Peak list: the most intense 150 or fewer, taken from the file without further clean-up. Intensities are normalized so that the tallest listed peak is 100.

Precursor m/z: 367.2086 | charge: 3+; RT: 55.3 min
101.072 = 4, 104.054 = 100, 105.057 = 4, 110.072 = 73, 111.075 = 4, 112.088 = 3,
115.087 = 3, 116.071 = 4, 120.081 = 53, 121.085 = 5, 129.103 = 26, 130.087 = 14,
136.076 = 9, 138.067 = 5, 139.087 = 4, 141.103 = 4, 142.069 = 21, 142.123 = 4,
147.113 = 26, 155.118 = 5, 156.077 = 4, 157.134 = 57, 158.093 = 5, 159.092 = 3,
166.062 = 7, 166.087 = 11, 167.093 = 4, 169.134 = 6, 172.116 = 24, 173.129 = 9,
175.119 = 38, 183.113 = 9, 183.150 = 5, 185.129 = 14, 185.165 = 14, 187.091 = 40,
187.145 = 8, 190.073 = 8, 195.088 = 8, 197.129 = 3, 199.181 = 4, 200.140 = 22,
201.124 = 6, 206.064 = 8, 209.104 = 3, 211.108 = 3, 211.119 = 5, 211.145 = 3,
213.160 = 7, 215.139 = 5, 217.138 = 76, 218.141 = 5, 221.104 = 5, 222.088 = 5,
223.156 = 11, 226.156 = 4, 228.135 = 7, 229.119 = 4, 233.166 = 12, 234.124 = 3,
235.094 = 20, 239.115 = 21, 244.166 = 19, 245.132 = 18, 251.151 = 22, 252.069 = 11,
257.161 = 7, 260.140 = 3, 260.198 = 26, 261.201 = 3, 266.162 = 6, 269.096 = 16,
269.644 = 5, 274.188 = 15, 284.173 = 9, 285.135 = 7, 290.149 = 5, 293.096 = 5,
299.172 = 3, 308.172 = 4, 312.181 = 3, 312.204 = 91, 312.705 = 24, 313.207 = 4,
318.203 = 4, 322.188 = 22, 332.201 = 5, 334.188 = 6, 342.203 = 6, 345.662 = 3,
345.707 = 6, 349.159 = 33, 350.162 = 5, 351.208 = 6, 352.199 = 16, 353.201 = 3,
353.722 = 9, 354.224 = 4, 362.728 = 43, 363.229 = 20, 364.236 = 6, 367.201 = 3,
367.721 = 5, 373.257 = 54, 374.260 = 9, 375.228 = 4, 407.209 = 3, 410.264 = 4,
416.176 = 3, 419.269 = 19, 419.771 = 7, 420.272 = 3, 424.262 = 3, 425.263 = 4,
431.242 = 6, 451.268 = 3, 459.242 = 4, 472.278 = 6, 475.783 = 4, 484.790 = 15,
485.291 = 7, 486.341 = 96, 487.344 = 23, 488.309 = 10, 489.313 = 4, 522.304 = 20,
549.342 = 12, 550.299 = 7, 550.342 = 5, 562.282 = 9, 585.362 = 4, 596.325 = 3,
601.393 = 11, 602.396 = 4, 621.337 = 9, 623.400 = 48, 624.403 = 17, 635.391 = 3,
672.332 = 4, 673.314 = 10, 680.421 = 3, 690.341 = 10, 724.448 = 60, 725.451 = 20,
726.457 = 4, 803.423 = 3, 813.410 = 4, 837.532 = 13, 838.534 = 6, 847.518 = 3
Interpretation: MMLTHLVVR
Certainty: 0.99
Mods: none | Calculated mass: 1098.6042 Da | Bonds covered: 8 of 8 | Residues the ladder does not order: none
Peak identities: 104.054 immonium M, 105.057 immonium M isotope, 110.072 immonium H, 111.075 immonium H isotope, 112.088 immonium R-NH3, 158.093 y(1)-NH3, 175.119 y(1), 185.165 internal LV-CO, 187.145 internal LT-CO, 197.129 internal LT-H2O, 211.119 internal TH-CO, 213.160 internal LV, 215.139 internal LT, 217.138 internal ML-CO, 218.141 internal ML-CO isotope, 221.104 internal TH-H2O, 223.156 internal HL-CO, 235.094 a(2), 239.115 internal TH, 245.132 internal ML, 251.151 internal HL, 257.161 y(2)-NH3, 274.188 y(2), 312.204 y(5)++, 312.705 y(5)++ isotope, 313.207 y(5)++ 2nd isotope, 334.188 internal LTH-H2O, 352.199 internal LTH, 353.201 internal LTH isotope, 353.722 y(6)-H2O++, 354.224 y(6)-H2O++ isotope, 362.728 y(6)++, 363.229 y(6)++ isotope, 373.257 y(3), 374.260 y(3) isotope, 410.264 y(7)-H2O++, 419.269 y(7)++, 419.771 y(7)++ isotope, 420.272 y(7)++ 2nd isotope, 451.268 internal THLV, 475.783 y(8)-H2O++, 484.790 y(8)++, 485.291 y(8)++ isotope, 486.341 y(4), 487.344 y(4) isotope, 623.400 y(5), 624.403 y(5) isotope, 724.448 y(6), 725.451 y(6) isotope, 726.457 y(6) 2nd isotope, 837.532 y(7), 838.534 y(7) isotope

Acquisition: Taxonomy: Homo sapiens. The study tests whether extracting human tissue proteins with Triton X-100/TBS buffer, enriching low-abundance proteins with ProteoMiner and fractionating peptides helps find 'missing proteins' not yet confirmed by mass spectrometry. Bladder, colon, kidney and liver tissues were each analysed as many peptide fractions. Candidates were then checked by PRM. Conditions of this sample: material: bladder tissue; method: LC-MS/MS, Q Exactive HF. The digestion used trypsin. Ions fragmented via HCD.